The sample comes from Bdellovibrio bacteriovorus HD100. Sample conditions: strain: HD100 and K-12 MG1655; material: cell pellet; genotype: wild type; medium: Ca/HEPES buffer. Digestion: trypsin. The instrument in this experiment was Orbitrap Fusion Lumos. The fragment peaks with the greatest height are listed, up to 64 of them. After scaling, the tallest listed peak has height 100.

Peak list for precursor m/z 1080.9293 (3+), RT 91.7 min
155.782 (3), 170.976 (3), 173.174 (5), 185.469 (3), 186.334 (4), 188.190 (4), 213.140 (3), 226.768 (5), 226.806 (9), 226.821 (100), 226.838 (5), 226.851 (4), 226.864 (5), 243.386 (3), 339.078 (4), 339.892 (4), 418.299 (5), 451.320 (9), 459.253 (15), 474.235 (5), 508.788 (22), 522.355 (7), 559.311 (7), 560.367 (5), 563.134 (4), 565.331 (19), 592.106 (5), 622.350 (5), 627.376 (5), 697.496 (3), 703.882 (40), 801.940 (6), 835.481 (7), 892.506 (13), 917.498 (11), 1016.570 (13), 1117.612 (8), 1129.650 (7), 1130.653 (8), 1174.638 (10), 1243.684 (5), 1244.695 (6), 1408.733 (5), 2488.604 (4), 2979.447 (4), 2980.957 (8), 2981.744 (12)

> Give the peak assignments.
451.320  y(1)
522.355  y(2)
835.481  y(5)
892.506  y(6)
1117.612  y(8)
559.311  y(8)++
1174.638  y(9)
1408.733  y(11)
418.299  b(1)
560.367  b(3)
917.498  b(6)
1016.570  b(7)
1129.650  b(8)
1243.684  b(9)
801.940  y(13)-H2O++
1130.653  b(8) 13C
1244.695  b(9) 13C

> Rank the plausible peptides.
  [+304.2071]-LAANQDVLNYLTLVAYGPQGPSEAK[+304.2071]	99%

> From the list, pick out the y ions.
y1, y2, y5, y6, y8, y9 and y11.